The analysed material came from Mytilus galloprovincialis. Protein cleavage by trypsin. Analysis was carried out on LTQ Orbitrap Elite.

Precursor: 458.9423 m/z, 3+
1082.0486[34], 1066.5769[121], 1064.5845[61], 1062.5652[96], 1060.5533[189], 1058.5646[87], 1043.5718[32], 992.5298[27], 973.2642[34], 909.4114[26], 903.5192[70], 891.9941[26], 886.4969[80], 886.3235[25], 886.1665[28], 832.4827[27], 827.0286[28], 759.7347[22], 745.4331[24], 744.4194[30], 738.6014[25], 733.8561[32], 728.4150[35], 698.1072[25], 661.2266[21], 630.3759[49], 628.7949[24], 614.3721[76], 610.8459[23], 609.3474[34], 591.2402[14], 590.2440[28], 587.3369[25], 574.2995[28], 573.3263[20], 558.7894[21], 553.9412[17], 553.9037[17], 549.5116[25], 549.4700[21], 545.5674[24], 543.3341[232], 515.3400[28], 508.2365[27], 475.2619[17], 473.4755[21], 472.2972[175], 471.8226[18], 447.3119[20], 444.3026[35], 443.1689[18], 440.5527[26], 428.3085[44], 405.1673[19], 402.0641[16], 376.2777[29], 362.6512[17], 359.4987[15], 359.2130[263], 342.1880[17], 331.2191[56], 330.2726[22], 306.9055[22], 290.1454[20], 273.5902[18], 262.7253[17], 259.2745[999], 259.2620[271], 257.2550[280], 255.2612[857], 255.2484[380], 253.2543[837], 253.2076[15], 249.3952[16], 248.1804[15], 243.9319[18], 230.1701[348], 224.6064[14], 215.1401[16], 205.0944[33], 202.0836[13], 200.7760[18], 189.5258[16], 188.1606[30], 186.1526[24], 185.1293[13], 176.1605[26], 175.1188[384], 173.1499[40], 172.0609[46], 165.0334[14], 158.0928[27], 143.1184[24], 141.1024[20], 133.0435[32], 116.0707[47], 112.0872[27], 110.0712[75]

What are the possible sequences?
(tmt)-EIAANK(tmt)DR [99%]

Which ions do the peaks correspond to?
112.0872 Imm-R-NH3, 158.0928 y1-NH3, 175.1188 y1, 230.1701 whole tag, 290.1454 y2, 331.2191 a1, 359.2130 b1, 444.3026 a2, 472.2972 b2, 515.3400 a3, 543.3341 b3, 587.3369 internal NK(tmt)D, 614.3721 b4, 630.3759 y3-NH3, 728.4150 b5, 744.4194 y4-NH3, 832.4827 y5, 886.4969 y6-NH3, 903.5192 y6

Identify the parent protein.
Spectrin beta chain (MGAL_10B079156, A0A8B6DFL6), residues 1321 to 1328.

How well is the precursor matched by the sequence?
Compared with the calculated m/z (458.9417), the error amounts to +1.3 ppm.